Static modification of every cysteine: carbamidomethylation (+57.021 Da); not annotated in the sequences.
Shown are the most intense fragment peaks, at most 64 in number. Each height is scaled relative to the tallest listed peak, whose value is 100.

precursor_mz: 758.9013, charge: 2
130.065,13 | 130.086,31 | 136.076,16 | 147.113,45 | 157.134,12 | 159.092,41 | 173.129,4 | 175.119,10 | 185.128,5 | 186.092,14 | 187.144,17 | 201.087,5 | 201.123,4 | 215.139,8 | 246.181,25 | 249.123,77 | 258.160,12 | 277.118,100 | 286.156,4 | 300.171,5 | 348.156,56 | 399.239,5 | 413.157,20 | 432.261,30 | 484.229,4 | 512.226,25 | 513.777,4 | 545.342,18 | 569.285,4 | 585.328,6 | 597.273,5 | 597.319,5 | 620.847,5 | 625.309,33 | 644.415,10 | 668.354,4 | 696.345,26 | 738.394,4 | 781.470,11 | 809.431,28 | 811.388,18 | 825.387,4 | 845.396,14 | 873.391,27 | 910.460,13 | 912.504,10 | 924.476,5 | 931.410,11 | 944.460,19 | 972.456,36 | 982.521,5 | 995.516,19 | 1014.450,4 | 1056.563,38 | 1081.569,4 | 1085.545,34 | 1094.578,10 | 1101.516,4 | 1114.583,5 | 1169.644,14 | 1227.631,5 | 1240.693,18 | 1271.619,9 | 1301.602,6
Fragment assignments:
130.086 → y_1-NH3+
147.113 → y_1+
157.134 → internal-AL-CO
159.092 → immonium W
185.128 → internal-AL
201.087 → internal-EA
246.181 → y_2+
249.123 → a_2+
258.160 → internal-WV-CO
277.118 → b_2+
286.156 → internal-WV
300.171 → internal-IW
348.156 → b_3+
399.239 → internal-VIW
413.157 → internal-GW[Dioxidation]H
432.261 → y_3+
512.226 → internal-GW[Dioxidation]HV
545.342 → y_4+
585.328 → y_9++
620.847 → y_10++
644.415 → y_5+
781.470 → y_6+
845.396 → a_7+
873.391 → b_7+
944.460 → a_8+
972.456 → b_8+
982.521 → y_7-NH3+
1056.563 → y_8+
1085.545 → b_9+
1169.644 → y_9+
1240.693 → y_10+
1271.619 → b_10+
Best hit: FEALGW[Dioxidation]HVIWVK (90%)
Formula: C75H105N17O17
Calculated monoisotopic mass: 1515.7874 Da
Source protein: transketolase (KK1_031309, A0A151RWZ7)
Residues the ladder does not order: F1-E2, G5-W6

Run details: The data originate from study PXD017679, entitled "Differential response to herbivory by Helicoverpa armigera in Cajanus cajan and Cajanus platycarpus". The specimen is from Cajanus cajan. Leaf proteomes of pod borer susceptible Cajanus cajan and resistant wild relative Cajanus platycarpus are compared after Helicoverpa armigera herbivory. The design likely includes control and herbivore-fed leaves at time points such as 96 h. Sample details: material: leaf. The protease used was trypsin. Analysis was carried out on Q Exactive HF.